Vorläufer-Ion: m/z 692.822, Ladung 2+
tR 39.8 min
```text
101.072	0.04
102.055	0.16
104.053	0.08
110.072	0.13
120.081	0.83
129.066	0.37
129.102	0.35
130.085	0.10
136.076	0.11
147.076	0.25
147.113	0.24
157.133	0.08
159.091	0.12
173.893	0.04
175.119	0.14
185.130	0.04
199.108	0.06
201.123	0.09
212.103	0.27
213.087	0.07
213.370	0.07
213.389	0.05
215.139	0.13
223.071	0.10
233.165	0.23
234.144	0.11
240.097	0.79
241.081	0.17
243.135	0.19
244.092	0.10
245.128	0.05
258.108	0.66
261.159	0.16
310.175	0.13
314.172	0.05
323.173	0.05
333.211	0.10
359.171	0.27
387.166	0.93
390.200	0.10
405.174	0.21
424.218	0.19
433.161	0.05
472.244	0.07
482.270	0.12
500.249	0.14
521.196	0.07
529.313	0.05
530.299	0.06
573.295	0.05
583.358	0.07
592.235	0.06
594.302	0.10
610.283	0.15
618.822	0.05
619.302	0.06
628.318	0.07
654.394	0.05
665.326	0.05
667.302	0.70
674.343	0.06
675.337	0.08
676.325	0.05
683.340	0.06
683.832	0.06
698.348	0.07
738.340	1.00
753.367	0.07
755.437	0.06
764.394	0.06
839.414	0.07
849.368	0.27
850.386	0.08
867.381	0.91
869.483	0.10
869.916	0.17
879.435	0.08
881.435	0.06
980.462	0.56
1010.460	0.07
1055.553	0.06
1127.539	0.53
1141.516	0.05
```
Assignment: EQFLEAGGENYK (confidence 99%)
Explained intensity: 70%
Bond coverage: 9 of 11
Assigned peaks:
  147.113 y1 +K
  310.175 y2 +Y
  424.218 y3 +N
  610.283 y5 +GE
  667.302 y6 +G
  738.340 y7 +A
  867.381 y8 +E
  980.462 y9 +L
  1127.539 y10 +F
  258.108 b2 +EQ
  405.174 b3 +F
  129.102 y1-18
  130.085 y1-17
  849.368 y8-18
  240.097 b2-18
  241.081 b2-17
  387.166 b3-18
  500.249 b4-18
  102.055 a1
  129.066 int. AG
  215.139 int. LE-28
  233.165 int. FL-28
  243.135 int. LE
  244.092 int. EN
  261.159 int. FL
  314.172 int. LEA
  390.200 int. FLE
  101.072 immonium Q
  120.081 immonium F
  136.076 immonium Y

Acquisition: Sample species: Maribacter sp. MAR_2009_72. Recorded for this sample: strain: MAR_2009_72 (DSM 29384); material: cells; medium: HaHa_100V with 0.3 g/L casamino acids; treatment: galactose; dose: 2 g/L; time: harvest at OD600 0.25. Digestion was done with trypsin. Mass spectrometer Q Exactive HF, fragmentation HCD.